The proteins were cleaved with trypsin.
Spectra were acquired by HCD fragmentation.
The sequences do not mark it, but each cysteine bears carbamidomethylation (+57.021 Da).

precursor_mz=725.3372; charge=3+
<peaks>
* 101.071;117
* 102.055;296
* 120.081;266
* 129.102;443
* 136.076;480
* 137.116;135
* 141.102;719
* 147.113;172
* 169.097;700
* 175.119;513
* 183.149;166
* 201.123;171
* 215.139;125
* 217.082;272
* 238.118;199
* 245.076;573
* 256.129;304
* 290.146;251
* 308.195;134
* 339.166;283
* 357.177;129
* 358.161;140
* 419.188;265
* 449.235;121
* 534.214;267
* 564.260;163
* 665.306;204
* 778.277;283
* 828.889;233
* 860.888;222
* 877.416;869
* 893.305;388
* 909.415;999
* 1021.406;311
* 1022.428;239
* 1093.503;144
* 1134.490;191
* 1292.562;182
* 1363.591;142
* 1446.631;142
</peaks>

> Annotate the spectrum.
175.119 y1 +R; 290.146 y2 +D; 419.188 y3 +E; 534.214 y4 +D; 778.277 y6 +ED; 893.305 y7 +D; 1021.406 y8 +K; 1134.490 y9 +I; 1292.562 y11 +SA; 1363.591 y12 +A; 860.888 y15++ +PIM[Oxidation]; 909.415 y16++ +P; 169.097 b2 +PA; 256.129 b3 +S; 357.177 b4 +T; 1446.631 y13-CH4SO; 828.889 y15-CH4SO++; 877.416 y16-CH4SO++; 238.118 b3-H2O; 339.166 b4-H2O; 141.102 a2; 217.082 internal DE-CO; 245.076 internal DE; 308.195 internal PPI; 102.055 imm. E

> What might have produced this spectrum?
PASTPPIM[Oxidation]ASAIKDEDDEDR 0.99

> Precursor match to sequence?
Against the calculated m/z of 725.3354, the error is +2.4 ppm.